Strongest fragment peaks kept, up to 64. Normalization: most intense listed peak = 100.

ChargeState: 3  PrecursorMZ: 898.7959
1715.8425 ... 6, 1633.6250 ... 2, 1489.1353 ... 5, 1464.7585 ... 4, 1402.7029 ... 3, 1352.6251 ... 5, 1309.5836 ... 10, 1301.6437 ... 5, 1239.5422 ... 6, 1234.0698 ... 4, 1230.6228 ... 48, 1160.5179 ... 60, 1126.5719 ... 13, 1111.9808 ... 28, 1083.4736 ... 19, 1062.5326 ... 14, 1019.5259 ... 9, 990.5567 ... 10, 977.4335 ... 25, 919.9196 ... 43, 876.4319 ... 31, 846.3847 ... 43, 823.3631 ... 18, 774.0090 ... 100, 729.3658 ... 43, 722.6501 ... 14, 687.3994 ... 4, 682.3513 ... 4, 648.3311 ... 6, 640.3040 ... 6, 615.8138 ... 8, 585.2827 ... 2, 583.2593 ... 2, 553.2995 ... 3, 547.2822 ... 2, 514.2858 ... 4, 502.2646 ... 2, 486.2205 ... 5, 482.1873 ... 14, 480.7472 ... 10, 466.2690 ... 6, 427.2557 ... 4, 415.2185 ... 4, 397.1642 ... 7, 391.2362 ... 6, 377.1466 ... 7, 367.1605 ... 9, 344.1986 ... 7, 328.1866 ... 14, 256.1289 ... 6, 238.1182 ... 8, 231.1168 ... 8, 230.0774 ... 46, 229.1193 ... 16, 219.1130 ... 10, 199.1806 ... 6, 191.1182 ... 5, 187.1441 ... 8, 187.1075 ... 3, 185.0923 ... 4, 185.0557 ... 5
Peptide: VEVVSPATPVPSETAPASVFPQNGSAR (confidence 90%)
Intensity explained: 28% | Source protein: Histone acetyltransferase KAT5 (Kat5, Q8CHK4) | Protein's organism: Mus musculus | Neutral mass: 2693.366 Da
Peak labels:
b2: 229.1193
internal SPA-H2O: 238.1182
internal SPA: 256.1289
b3: 328.1866
internal VFP: 344.1986
internal EVVS: 415.2185
b4: 427.2557
internal PATPV: 466.2690
internal PSETA: 486.2205
internal PASVF: 502.2646
b5: 514.2858
y12(2+): 615.8138
y7: 729.3658
y8: 876.4319
y10: 1062.5326
y12: 1230.6228
y14: 1402.7029
b15: 1464.7585
y17: 1715.8425

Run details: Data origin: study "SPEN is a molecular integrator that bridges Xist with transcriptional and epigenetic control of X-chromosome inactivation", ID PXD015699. The sample analysed here came from Mus musculus. Sample conditions: material: nuclear extract; extract: GFP-trap immunoprecipitate. The sample was digested using trypsin. The fragmentation method was HCD, and the measurements were made on Q Exactive HF-X.